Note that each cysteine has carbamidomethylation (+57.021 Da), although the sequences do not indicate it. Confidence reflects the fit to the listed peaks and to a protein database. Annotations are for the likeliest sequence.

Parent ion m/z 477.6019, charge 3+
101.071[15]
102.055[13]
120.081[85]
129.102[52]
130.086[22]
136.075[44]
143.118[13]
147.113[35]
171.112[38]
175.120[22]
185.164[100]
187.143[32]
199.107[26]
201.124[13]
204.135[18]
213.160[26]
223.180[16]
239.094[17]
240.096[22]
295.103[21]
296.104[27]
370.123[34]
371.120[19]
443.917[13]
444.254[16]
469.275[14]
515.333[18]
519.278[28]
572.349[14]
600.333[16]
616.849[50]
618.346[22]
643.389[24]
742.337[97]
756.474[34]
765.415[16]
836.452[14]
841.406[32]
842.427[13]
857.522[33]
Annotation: 102.055 = E immonium | 120.081 = F immonium | 129.102 = a(2) | 130.086 = y(1)-NH3 | 147.113 = y(1) | 201.124 = y(2)-NH3 | 519.278 = y(5) | 600.333 = y(6)-H2O | 618.346 = y(6) | 765.415 = y(7) | 836.452 = y(8)
Best match: VGIDPLAFVAETAK
Confidence: fairly confident
Lower-ranked matches: none found
PTMs: none
Monoisotopic mass: 1429.7817 Da
Bond coverage: 5 of 13
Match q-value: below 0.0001
Neutral mass: 1429.784 Da
Order not shown by the fragments: V1-L6, A10-A13

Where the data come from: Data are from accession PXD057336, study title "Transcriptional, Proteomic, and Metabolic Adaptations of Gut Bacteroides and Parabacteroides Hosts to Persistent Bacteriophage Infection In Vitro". Proteins were cut into peptides with trypsin. Fragment spectra were generated by HCD and measured on Orbitrap Exploris 480.